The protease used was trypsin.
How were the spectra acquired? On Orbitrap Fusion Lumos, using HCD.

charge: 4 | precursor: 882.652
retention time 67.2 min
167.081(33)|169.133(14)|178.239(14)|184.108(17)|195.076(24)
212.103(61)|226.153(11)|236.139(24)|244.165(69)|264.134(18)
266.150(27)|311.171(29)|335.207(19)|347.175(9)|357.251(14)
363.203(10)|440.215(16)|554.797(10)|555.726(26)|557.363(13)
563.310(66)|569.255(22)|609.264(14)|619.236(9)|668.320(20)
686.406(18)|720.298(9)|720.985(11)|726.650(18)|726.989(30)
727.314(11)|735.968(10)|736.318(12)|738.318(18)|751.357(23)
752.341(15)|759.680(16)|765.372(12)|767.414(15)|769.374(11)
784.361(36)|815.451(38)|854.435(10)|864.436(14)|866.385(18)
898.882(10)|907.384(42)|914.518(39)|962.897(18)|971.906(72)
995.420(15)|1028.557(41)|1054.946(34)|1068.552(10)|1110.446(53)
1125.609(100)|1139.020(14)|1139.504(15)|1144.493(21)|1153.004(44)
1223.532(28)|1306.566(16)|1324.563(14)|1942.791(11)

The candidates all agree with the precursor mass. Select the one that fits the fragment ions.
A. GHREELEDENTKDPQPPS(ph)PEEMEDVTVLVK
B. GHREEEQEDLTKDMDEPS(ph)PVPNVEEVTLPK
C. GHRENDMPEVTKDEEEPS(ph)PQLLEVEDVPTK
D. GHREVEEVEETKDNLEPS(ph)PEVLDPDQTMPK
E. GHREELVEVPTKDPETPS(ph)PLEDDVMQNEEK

B
b and y ions with a match: 1 for A, 21 for B, 1 for C, 2 for D and 1 for E.

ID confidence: 0.99
Fragment matches: 184.108 int. PN-28, 212.103 int. PN, 226.153 y2-18, 244.165 y2, 311.171 int. VPN, 357.251 y3, 440.215 int. PNVE, 554.797 y10-17^2, 555.726 b9^2, 557.363 y5, 563.310 y10^2, 569.255 int. PNVEE, 609.264 b5, 668.320 int. PNVEEV, 686.406 y6, 720.298 b6-18, 738.318 b6, 784.361 b13^2, 815.451 y7, 866.385 b7, 898.882 b15-17^2, 907.384 b15^2, 914.518 y8, 962.897 b16-18^2, 971.906 b16^2, 995.420 b8, 1028.557 y9, 1054.946 b18-98^2, 1110.446 b9, 1125.609 y10, 1153.004 b20-98^2, 1223.532 b10, 1306.566 b11-18, 1324.563 b11, 1942.791 b16